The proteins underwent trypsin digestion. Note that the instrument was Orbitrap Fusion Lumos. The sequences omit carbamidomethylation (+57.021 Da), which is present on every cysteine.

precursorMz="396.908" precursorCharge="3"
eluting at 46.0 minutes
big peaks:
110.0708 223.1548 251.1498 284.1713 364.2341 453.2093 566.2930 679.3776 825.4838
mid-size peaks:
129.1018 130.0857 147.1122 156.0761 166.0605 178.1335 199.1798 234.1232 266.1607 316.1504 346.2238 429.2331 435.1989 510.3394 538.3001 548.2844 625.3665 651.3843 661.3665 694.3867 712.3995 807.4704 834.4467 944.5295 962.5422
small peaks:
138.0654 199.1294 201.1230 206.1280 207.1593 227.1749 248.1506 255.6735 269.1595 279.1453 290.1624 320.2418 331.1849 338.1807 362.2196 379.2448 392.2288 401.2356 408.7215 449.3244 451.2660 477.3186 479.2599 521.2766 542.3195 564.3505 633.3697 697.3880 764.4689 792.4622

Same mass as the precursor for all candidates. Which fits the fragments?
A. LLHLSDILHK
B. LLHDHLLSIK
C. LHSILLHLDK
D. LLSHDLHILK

A, sequence LLHLSDILHK. b and y ions matched in the spectrum: 15 for A, 6 for B, 6 for C and 9 for D.

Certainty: confident, 99%
Ions assigned: {"y1": 147.11, "y2": 284.17, "y3²⁺": 199.13, "y4": 510.34, "y4²⁺": 255.67, "y5": 625.37, "y6": 712.40, "y7": 825.48, "y8": 962.54, "b2": 227.17, "b3": 364.23, "b4": 477.32, "b5": 564.35, "b6": 679.38, "b7": 792.46, "y1-H2O": 129.10, "y1-NH3": 130.09, "y2-H2O": 266.16, "y3-H2O": 379.24, "y6-H2O": 694.39, "y7-H2O": 807.47, "y8-H2O": 944.53, "b3-H2O": 346.22, "b6-H2O": 661.37, "b6-H2O²⁺": 331.18, "a2": 199.18, "a4": 449.32, "a6": 651.38, "a7": 764.47, "internal-LS": 201.12, "internal-LH-CO": 223.15, "internal-LH": 251.15, "internal-LSD": 316.15, "internal-HLS": 338.18, "internal-LSDI": 429.23, "internal-LHLS": 451.27, "internal-HLSD": 453.21, "internal-DILH": 479.26, "imm. H": 110.07}